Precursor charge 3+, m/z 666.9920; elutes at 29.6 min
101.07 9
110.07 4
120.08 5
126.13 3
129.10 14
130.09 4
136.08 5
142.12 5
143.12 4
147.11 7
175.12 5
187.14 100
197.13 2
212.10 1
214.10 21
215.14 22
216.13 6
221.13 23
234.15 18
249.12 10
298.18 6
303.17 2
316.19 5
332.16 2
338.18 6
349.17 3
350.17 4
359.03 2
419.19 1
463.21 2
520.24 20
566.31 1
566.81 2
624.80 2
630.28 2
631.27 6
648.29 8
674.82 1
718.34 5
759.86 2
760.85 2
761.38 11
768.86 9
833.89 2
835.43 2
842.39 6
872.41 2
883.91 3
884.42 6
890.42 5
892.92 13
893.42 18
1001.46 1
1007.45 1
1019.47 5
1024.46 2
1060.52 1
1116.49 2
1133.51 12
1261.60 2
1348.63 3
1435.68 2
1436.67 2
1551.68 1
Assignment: TITFTSSKNEELQGNDSK - 0.99
Modifications: none
Formula: C83H135N23O34
Monoisotopic mass: 1997.9542 Da
Intensity explained: 84%
Interpreted peaks: 101.07 -> Imm-Q; 120.08 -> Imm-F; 129.10 -> y1-H2O; 130.09 -> y1-NH3; 147.11 -> y1; 187.14 -> a2; 197.13 -> b2-H2O; 215.14 -> b2; 216.13 -> y2-H2O; 221.13 -> internal TF-CO; 234.15 -> y2; 249.12 -> internal TF; 298.18 -> b3-H2O; 303.17 -> internal SSK; 316.19 -> b3; 332.16 -> internal TFT-H2O; 349.17 -> y3; 350.17 -> internal TFT; 463.21 -> y4; 520.24 -> y5; 630.28 -> y6-H2O; 631.27 -> y6-NH3; 648.29 -> y6; 674.82 -> y12++; 718.34 -> y13++; 759.86 -> y14-H2O++; 761.38 -> y7; 768.86 -> y14++; 833.89 -> y15-NH3++; 842.39 -> y15++; 872.41 -> y8-H2O; 883.91 -> y16-H2O++; 884.42 -> y16-H2O++ isotope; 890.42 -> y8; 892.92 -> y16++; 893.42 -> y16++ isotope; 1001.46 -> y9-H2O; 1019.47 -> y9; 1116.49 -> y10-NH3; 1133.51 -> y10; 1261.60 -> y11; 1348.63 -> y12; 1435.68 -> y13

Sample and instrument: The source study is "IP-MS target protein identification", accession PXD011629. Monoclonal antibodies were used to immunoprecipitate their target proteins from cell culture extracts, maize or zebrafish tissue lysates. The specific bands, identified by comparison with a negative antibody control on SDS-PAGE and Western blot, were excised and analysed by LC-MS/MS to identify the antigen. Recorded for this sample: material: SDS-PAGE gel band of immunoprecipitate; treatment: immunoprecipitation with monoclonal antibody; extract: antibody pull-down, in-gel digest. Enzymatic digestion was performed using trypsin. Fragmentation by HCD.